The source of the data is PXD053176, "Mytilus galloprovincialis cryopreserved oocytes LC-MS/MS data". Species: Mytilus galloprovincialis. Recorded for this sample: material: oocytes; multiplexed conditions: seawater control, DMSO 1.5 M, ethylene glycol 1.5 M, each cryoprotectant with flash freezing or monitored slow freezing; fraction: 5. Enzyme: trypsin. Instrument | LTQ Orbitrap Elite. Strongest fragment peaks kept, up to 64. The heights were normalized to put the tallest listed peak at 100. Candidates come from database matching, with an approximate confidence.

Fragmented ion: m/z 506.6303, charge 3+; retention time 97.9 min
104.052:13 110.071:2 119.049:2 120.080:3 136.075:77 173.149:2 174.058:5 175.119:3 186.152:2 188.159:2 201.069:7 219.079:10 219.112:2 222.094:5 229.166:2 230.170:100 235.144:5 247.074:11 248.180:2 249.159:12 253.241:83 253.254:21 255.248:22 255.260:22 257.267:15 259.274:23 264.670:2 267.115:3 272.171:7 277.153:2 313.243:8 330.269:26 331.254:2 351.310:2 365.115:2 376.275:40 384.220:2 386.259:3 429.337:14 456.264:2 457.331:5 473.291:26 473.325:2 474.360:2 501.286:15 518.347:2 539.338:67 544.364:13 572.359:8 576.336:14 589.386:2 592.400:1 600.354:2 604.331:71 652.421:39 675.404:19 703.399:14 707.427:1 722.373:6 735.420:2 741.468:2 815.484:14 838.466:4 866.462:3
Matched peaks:
y1 376.275
y2 539.338
y3 652.421
y4 815.484
b2 247.074
b3 604.331
b4 703.399
b5 866.462
a2 219.079
a3 576.336
a4 675.404
a5 838.466
int. YL-28 249.159
int. YL 277.153
int. K[TMT6plex]V-28 429.337
int. K[TMT6plex]V 457.331
int. DK[TMT6plex] 473.291
int. DK[TMT6plex]V 572.359
int. DK[TMT6plex]VY 735.420
Imm-M 104.052
Imm-Y 136.075
tag ion 230.170
Best hit: MDK[TMT6plex]VYLYK[TMT6plex] - confident, 99%
PTMs: a TMT 6/10/11-plex tag on K3 and a TMT 6/10/11-plex tag on K8 | Formula: C66[13C]8H118N12[15N]2O17S | Precursor mass error: -2.5 ppm | Bond coverage: 6 of 7 | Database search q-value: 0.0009 | From protein: Vitellogenin (MGAL_10B083961, A0A8B6F3S5) | Location: 72-79 | Protein's organism: Mytilus galloprovincialis | Measured neutral mass: 1516.869 Da | Order taken from the database: M1-D2